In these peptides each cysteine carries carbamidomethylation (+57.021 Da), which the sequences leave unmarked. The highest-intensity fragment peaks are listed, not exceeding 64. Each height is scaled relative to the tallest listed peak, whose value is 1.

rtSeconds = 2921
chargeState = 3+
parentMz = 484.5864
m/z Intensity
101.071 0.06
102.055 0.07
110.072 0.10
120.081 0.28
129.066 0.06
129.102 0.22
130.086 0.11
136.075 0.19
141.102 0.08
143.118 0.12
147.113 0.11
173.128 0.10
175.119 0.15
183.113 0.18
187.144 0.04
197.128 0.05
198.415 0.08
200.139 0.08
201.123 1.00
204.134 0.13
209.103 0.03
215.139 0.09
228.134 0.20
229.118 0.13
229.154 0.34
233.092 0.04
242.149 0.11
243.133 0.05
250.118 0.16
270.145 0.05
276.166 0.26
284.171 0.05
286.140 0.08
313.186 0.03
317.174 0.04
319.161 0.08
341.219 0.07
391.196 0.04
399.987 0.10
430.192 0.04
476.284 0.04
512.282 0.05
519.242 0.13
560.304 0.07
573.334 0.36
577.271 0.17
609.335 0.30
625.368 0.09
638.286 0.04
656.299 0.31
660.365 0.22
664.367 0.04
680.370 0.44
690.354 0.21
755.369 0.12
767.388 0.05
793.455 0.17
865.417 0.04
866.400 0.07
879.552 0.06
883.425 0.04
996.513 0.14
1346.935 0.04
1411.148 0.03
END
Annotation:
- 147.113: y1 +K
- 204.134: y2 +G
- 319.161: y3 +N(deam)
- 519.242: y5 +AE
- 656.299: y6 +H
- 755.369: y7 +V
- 883.425: y8 +Q
- 996.513: y9 +L
- 229.118: b2 +DL
- 286.140: b3 +G
- 129.102: y1-H2O
- 130.086: y1-NH3
- 430.192: y4-H2O
- 638.286: y6-H2O
- 865.417: y8-H2O
- 866.400: y8-NH3
- 201.123: a2
- 228.134: internal-GAV
- 242.149: internal-LGA
- 341.219: internal-VLQ
- 101.071: immonium Q
- 102.055: immonium E
- 110.072: immonium H
Candidate peptides:
1) DLGAVLQVHAEN(deam)GK (99%)
Formula: C62H102N18O22; Calculated monoisotopic mass: 1450.7416 Da; Precursor error: -2.9 ppm; Share of listed intensity explained: 40%; Protein match: dihydropyrimidinase (G4VES1); Taxon: Schistosoma mansoni; Neutral mass: 1450.737 Da

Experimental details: The sample was taken from Schistosoma mansoni. Conditions of this sample: material: esophageal fragment of adult worm; time: adult, 45 days after mouse infection. The digesting enzyme was trypsin. The spectra were recorded on Q Exactive HF.